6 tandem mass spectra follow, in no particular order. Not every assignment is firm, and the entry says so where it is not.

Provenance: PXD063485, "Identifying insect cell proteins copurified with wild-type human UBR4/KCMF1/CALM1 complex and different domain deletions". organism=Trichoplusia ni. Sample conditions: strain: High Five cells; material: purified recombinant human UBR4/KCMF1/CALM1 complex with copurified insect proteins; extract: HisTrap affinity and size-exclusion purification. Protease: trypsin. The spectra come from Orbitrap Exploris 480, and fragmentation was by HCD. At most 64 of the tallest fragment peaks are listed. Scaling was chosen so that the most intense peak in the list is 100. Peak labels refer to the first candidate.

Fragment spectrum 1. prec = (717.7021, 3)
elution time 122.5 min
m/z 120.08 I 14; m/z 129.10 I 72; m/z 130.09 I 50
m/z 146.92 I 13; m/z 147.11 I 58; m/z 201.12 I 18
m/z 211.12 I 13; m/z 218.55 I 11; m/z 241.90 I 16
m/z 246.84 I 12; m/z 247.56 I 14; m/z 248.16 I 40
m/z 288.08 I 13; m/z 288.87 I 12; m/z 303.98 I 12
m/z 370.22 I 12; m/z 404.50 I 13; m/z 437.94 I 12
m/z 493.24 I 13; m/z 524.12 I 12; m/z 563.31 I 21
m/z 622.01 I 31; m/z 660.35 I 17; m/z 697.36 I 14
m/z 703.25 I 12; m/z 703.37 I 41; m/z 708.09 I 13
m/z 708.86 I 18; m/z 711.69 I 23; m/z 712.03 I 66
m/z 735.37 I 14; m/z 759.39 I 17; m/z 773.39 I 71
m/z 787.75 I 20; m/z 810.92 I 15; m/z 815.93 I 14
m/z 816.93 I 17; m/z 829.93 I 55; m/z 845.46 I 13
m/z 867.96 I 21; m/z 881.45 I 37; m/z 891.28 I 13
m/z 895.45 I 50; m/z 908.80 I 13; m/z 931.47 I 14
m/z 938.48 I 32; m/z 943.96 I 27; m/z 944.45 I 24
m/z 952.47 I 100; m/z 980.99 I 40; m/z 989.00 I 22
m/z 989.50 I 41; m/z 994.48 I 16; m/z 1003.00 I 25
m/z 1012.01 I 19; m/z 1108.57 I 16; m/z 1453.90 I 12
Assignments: y(1) = 147.11 | y(2) = 248.16 | y(4) = 493.24 | y(6) = 735.37 | y(15)+++ = 622.01 | y(16)+++ = 660.35 | b(2) = 288.08 | b(9)++ = 563.31 | b(11)++ = 708.86 | b(12)++ = 773.39 | b(13)++ = 829.93 | b(14)++ = 895.45 | b(15)++ = 952.47 | b(16)++ = 1003.00 | y(1)-H2O = 129.10 | y(1)-NH3 = 130.09 | b(9)-NH3 = 1108.57 | b(15)-NH3++ = 943.96 | b(16)-NH3++ = 994.48 | precursor-H2O+++ = 711.69 | precursor-NH3+++ = 712.03
Proposed peptide: [Carbamyl]-EDLARLLRDYQELMNTK
Confidence: 60%
Alternatives: something unlisted (prob. 40%)

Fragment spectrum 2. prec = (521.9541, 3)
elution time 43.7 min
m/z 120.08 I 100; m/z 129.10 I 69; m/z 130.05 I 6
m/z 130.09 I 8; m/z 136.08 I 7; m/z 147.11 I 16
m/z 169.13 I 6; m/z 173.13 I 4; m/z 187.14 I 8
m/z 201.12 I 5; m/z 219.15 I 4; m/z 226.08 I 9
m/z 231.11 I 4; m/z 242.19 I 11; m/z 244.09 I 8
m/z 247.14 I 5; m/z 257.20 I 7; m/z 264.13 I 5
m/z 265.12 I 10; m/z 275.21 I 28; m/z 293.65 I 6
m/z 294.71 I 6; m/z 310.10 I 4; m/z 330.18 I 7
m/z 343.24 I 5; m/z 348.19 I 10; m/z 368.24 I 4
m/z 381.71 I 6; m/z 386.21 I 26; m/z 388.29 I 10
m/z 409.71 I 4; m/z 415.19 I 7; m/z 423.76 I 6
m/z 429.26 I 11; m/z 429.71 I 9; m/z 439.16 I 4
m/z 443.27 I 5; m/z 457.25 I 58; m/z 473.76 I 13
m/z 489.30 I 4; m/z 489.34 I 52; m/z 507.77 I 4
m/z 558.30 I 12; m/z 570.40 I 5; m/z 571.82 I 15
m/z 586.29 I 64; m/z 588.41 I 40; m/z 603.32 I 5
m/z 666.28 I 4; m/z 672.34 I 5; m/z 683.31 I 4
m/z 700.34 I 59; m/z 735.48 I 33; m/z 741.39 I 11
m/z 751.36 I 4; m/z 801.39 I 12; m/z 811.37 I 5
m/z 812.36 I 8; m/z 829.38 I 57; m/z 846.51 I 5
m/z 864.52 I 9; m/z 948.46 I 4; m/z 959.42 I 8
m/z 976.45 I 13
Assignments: y(1) = 147.11 | y(2) = 275.21 | y(3) = 388.29 | y(4) = 489.34 | y(5) = 588.41 | y(5)++ = 294.71 | y(6) = 735.48 | y(6)++ = 368.24 | y(7) = 864.52 | b(3) = 386.21 | b(4) = 457.25 | b(5) = 586.29 | b(5)++ = 293.65 | b(6) = 700.34 | b(7) = 829.38 | b(7)++ = 415.19 | b(8) = 976.45 | y(1)-H2O = 129.10 | y(1)-NH3 = 130.09 | y(2)-H2O = 257.20 | y(5)-H2O = 570.40 | y(7)-H2O = 846.51 | y(7)-H2O++ = 423.76 | b(6)-NH3 = 683.31 | b(7)-H2O = 811.37 | b(7)-NH3 = 812.36 | b(8)-NH3 = 959.42 | a(4) = 429.26 | a(5) = 558.30 | a(6) = 672.34 | a(7) = 801.39 | a(8) = 948.46 | int(VT-CO) = 173.13 | int(VT) = 201.12 | int(FV-CO) = 219.15 | int(EN-H2O) = 226.08 | int(LK) = 242.19 | int(EN) = 244.09 | int(FV) = 247.14 | int(FVT-H2O) = 330.18 | int(TLK) = 343.24 | int(FVT) = 348.19 | Imm-F = 120.08
Proposed peptide: [Carbamidomethyl]-RTAAENEFVTLKK
Confidence: 55%
Alternatives: something unlisted (prob. 45%)

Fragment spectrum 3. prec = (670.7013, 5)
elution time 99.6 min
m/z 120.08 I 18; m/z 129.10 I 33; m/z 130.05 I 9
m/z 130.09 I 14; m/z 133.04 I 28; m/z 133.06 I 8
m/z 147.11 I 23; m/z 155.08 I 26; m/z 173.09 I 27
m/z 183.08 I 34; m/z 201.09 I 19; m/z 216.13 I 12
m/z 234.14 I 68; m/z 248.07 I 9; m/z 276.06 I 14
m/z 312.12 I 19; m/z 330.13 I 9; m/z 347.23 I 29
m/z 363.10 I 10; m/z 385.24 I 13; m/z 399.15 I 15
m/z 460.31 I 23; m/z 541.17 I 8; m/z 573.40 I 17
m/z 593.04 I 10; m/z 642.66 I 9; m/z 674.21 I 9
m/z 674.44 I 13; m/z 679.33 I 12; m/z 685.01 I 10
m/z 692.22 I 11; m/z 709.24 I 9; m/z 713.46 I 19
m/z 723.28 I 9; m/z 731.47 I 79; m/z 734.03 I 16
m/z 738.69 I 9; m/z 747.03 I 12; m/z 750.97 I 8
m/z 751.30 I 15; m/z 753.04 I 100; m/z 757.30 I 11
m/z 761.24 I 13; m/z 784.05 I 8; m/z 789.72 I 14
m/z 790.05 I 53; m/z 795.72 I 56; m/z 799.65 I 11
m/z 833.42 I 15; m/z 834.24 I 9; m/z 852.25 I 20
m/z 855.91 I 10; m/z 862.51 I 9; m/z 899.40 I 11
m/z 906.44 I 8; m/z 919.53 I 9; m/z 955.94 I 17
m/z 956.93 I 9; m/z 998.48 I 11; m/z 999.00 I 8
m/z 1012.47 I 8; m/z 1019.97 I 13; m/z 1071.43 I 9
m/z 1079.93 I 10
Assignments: no ion series assigned
Proposed peptide: no reliable match

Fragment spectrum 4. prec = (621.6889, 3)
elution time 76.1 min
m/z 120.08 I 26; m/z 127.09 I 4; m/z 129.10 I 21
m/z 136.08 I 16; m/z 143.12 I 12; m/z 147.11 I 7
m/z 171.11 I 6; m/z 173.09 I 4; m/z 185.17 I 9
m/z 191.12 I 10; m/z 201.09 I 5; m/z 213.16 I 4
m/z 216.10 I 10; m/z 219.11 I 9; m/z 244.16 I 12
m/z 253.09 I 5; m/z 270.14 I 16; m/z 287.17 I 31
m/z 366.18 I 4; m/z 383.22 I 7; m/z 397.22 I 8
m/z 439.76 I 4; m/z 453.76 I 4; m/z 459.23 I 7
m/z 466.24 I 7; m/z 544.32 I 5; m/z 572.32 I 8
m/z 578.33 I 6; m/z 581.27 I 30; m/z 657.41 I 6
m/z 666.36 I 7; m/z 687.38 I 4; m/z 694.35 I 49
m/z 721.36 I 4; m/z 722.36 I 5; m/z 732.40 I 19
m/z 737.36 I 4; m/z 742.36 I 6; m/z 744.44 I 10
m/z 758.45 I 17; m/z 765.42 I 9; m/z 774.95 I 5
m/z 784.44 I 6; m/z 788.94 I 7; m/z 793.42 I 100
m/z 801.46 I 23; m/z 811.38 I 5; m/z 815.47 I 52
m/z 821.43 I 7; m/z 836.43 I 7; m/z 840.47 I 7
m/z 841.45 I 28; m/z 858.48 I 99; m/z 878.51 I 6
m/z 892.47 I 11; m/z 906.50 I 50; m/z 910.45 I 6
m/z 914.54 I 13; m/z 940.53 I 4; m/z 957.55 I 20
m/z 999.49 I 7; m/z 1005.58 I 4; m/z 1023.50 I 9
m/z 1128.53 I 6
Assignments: y(1) = 147.11 | y(2) = 244.16 | y(7) = 758.45 | y(8) = 815.47 | y(9) = 914.54 | b(2) = 216.10 | b(4) = 466.24 | b(6) = 737.36 | b(7) = 836.43 | y(1)-H2O = 129.10
Proposed peptide: SQIHD[Carbamidomethyl]VVLVGGSTRIPK
Confidence: 15%
Alternatives: SQIH[Carbamidomethyl]DVVLVGGSTRIPK (prob. 10%); something unlisted (prob. 75%)
The doubt is over which residue is modified.

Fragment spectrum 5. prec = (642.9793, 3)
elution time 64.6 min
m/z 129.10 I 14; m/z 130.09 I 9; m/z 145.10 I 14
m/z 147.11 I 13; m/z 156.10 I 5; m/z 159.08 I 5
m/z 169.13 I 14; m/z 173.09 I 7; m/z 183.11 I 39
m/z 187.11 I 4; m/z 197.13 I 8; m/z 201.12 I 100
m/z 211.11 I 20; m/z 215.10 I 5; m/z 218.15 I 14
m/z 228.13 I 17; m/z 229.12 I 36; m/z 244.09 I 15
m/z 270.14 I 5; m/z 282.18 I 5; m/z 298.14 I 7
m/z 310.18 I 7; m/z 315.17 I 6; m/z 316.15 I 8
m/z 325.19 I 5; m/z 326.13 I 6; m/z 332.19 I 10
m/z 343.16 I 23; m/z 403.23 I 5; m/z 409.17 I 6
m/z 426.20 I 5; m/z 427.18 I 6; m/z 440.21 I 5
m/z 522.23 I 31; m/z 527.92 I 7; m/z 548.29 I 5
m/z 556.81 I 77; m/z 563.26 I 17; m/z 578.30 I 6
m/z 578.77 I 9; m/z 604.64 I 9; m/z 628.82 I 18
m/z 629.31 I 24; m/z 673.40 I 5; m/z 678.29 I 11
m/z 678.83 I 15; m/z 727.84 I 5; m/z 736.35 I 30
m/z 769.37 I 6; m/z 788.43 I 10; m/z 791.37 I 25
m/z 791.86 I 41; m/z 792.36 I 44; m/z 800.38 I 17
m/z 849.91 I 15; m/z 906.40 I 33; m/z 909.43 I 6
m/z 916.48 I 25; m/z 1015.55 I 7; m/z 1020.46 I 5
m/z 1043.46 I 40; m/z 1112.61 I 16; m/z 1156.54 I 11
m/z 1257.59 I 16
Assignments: y(1) = 147.11 | y(2) = 218.15 | y(3) = 332.19 | y(4) = 403.23 | y(5) = 563.26 | y(6) = 678.29 | y(7) = 791.37 | y(8) = 906.40 | y(9) = 1043.46 | y(9)++ = 522.23 | y(10) = 1156.54 | y(10)++ = 578.77 | y(11) = 1257.59 | y(12)++ = 678.83 | y(13)++ = 736.35 | y(14)++ = 800.38 | y(15)++ = 849.91 | b(2) = 229.12 | y(1)-H2O = 129.10 | y(1)-NH3 = 130.09 | y(3)-NH3 = 315.17 | y(13)-NH3++ = 727.84 | y(14)-NH3++ = 791.86 | b(2)-H2O = 211.11 | b(3)-H2O = 310.18 | a(2) = 201.12 | int(DV-CO) = 187.11 | int(DV) = 215.10 | int(VQ) = 228.13 | int(QD) = 244.09 | int(DVT-H2O) = 298.14 | int(DVT) = 316.15 | int(VQD) = 343.16 | y(14)-NH3++ isotope = 792.36
Proposed peptide: EVVQDVTLHDLDC[Carbamidomethyl]ANAK
Confidence: 99%
Residues the ladder does not order: E1-V2

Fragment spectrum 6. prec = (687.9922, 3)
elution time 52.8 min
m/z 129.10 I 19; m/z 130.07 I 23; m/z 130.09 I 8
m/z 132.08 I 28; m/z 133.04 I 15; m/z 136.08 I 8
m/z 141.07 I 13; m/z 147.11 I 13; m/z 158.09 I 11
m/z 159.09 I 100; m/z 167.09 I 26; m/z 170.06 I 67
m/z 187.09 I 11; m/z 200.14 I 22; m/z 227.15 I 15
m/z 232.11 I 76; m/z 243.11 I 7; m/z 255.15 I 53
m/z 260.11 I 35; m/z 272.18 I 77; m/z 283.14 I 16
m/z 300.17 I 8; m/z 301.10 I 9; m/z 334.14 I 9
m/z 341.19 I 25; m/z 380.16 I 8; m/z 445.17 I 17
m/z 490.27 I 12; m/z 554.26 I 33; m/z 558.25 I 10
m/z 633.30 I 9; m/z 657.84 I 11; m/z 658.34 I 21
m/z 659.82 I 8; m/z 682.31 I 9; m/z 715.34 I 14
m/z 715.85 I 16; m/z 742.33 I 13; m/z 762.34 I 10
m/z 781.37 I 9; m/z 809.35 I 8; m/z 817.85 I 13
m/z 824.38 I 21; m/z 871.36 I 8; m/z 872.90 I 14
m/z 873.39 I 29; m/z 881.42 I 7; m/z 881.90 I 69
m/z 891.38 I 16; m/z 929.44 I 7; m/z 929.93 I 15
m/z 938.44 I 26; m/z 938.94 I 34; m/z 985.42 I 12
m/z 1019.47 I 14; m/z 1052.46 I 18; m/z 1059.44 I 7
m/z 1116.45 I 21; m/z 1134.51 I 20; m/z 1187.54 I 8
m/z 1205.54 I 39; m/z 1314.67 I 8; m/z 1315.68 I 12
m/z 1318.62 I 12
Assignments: y(1) = 147.11 | y(2) = 341.19 | y(4) = 633.30 | y(5) = 762.34 | y(6) = 891.38 | y(7) = 1019.47 | y(8) = 1134.51 | y(9) = 1205.54 | y(10) = 1318.62 | y(10)++ = 659.82 | y(13)++ = 824.38 | y(14)++ = 881.90 | y(15)++ = 938.44 | b(2) = 300.17 | y(1)-H2O = 129.10 | y(1)-NH3 = 130.09 | y(9)-H2O = 1187.54 | y(14)-H2O++ = 872.90 | y(15)-H2O++ = 929.44 | y(15)-NH3++ = 929.93 | a(2) = 272.18 | precursor-NH3+++ = 682.31 | int(NQ) = 243.11 | int(DSNQ) = 445.17 | Imm-Y = 136.08 | Imm-W = 159.09 | y(15)++ isotope = 938.94
Proposed peptide: WLDSNQLADKEEYEH[Carbamidomethyl]K
Confidence: 75%
Alternatives: something unlisted (prob. 25%)